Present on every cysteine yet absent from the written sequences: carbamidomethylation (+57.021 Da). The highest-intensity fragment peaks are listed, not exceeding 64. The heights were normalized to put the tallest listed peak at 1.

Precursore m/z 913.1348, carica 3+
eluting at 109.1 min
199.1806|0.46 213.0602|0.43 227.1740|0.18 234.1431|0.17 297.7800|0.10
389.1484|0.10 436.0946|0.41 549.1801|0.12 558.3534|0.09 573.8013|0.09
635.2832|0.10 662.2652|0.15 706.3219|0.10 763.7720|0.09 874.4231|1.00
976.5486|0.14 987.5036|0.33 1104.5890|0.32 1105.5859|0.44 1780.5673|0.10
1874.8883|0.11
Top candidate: LICCDILDVLDK[+42.0106]HLIPAANTGESK, 0.60
Neutral mass: 2736.383 Da
Interpreted peaks: y2 at 234.1431, y9 at 874.4231, y10 at 987.5036, b2 at 227.1740, b5 at 662.2652, a2 at 199.1806, int. CDI at 389.1484, int. CCD at 436.0946, int. ICCD at 549.1801

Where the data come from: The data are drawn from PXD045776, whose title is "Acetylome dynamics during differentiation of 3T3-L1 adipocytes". In terms of species, the sample is from Mus musculus. Digestion of the proteins employed trypsin. Instrument = Q Exactive HF.